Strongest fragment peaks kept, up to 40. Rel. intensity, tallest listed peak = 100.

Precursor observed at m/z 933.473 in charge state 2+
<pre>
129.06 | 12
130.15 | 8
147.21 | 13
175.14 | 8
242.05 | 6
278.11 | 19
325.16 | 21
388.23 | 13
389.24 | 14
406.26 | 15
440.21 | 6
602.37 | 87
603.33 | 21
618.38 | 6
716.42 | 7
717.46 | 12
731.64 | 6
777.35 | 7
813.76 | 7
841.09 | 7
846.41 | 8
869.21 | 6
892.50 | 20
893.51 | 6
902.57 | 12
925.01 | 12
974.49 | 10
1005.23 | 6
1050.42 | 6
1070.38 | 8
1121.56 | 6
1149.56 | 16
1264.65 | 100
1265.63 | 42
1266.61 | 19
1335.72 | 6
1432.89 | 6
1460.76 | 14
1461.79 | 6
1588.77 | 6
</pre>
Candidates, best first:
#1 FRTTTGLDSAVDPVQMK | 99%
Mods: none; Elemental formula: C80H132N22O27S; Calculated monoisotopic mass: 1864.9353 Da; Cleavages seen: 9 of 16; Source protein: ATP-dependent zinc metalloprotease YME1L1 (YME1L1, Q96TA2)
Fragment matches: 129.06 = y1-H2O, 147.21 = y1, 278.11 = y2, 388.23 = b3-NH3 or y3-H2O, 389.24 = y3-NH3, 406.26 = y3, 602.37 = y5, 603.33 = y5 13C, 717.46 = y6, 731.64 = y14++, 777.35 = b7, 892.50 = b8, 893.51 = b8 13C, 974.49 = y9, 1050.42 = b10, 1121.56 = a11, 1149.56 = b11, 1264.65 = b12, 1265.63 = b12 13C, 1432.89 = a14, 1460.76 = b14, 1588.77 = b15

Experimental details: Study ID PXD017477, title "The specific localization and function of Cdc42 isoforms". Taxonomy: Homo sapiens. The study asks whether the two splice isoforms of CDC42, the ubiquitous (CDC42u) and the brain isoform (CDC42b), bind different partners. GFP-tagged constitutively active forms of each isoform, and a GFP-only control, were expressed in HEK cells and pulled down with GFP-Trap beads. Co-precipitated proteins were identified by LC-MS/MS with 4 replicates per condition. Conditions of this sample: strain: HEK; material: cell lysate; extract: GFP-Trap immunoprecipitation, on-bead trypsin/LysC digest; time: 2 days after transfection. Digest: trypsin. These are HCD spectra acquired on Orbitrap Fusion. Expect fragment mass errors of up to 0.5 m/z.